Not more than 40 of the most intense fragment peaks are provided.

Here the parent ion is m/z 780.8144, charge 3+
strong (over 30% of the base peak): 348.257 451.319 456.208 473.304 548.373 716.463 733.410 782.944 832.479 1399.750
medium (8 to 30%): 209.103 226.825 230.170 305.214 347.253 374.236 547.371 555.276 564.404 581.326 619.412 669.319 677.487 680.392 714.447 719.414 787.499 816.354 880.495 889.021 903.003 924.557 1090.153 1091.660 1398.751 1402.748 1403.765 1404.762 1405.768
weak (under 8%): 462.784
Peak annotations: y1 +K(tmtpro) 451.319; y2 +I 564.404; y3 +L 677.487; b9^2 733.410; b10^2 +V 782.944; b11^2 +V 832.479; b12^2 +L 889.021; cleaved tag 305.214
Proposed sequence: (tmtpro)-SSDK(tmtpro)TAN(-nh3)GIVVLIK(tmtpro)
Chance of being right: 35%
Other contenders: none found
Precursor neutral mass: 2339.421 Da

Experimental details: Proteolytic enzyme: trypsin. MS used: Orbitrap Fusion Lumos.